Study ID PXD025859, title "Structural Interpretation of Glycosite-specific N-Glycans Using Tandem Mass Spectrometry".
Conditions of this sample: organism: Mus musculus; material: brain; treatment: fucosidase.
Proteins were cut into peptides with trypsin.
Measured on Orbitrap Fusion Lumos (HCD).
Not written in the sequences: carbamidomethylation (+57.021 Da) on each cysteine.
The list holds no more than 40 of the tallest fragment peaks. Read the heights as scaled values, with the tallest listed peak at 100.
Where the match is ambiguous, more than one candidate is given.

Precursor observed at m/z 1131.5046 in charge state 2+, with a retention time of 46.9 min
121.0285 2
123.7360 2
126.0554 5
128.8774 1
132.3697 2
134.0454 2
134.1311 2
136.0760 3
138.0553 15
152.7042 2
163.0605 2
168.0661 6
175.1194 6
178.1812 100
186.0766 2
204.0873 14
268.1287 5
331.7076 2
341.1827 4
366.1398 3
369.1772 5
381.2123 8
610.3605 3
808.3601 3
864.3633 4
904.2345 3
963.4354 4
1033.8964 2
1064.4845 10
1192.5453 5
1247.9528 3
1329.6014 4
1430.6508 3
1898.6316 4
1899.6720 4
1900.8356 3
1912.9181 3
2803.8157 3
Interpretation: (-17.03)-QSGLYDGQTHQTVTNCAQDR, 0.90
Elemental formula: C91H140N30O36S; Theoretical neutral mass: 2260.9767 Da; Bonds covered: 9 of 19; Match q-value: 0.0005; Protein: Formin-binding protein 1 (Fnbp1, Q80TY0); Protein positions: 495-514; Taxon: Mus musculus; Stretches of unproven order: Q1-L4, Y5-D6, G7-Q8, T14-D19
Fragment matches: y1+ +R at 175.1194 | y7+ at 864.3633 | y8+ +V at 963.4354 | y9+ +T at 1064.4845 | y10+ +Q at 1192.5453 | y11+ +H at 1329.6014 | y12+ +T at 1430.6508 | y14++ +GQ at 808.3601 | b4+ at 369.1772 | a4+ at 341.1827 | immonium Y at 136.0760